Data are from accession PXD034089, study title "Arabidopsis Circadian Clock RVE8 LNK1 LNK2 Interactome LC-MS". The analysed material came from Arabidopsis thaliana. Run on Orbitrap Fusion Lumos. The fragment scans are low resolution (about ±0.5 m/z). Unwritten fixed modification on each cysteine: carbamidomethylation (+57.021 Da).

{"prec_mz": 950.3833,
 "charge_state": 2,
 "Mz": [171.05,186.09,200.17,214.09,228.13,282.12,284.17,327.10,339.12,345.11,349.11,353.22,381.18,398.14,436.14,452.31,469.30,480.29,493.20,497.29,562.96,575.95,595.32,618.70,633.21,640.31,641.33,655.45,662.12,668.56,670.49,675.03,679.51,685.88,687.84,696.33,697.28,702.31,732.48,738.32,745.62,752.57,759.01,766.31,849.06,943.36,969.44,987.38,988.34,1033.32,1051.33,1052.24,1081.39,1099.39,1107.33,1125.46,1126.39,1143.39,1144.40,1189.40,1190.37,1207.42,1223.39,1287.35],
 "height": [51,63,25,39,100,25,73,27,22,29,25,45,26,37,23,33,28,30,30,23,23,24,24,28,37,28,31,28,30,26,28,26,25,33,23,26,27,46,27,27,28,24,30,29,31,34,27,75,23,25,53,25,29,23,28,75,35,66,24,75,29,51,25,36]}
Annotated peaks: b2 (171.05), b3 (284.17), y3 (349.11), b4-NH3 (381.18), b4 (398.14), y4 (436.14), a5 (469.30), b5-NH3 (480.29), y5 (493.20), b5 (497.29), y6 (640.31), y7 (697.28), y13²⁺ (702.31), y8-H3PO4 (766.31), y11-H3PO4 (1051.33)
Hits:
* GLLNVSS(+79.97)PSTS(+79.97)GM(+15.99)GSSSR (confidence 45%)
* GLLNVS(+79.97)SPSTS(+79.97)GM(+15.99)GSSSR (confidence 15%)
* GLLNVSS(+79.97)PS(+79.97)TSGM(+15.99)GSSSR (confidence 15%)
* GLLNVSS(+79.97)PST(+79.97)SGM(+15.99)GSSSR (confidence 10%)
These differ only in where the modification sits.
Organism: Arabidopsis thaliana | Neutral mass: 1898.752 Da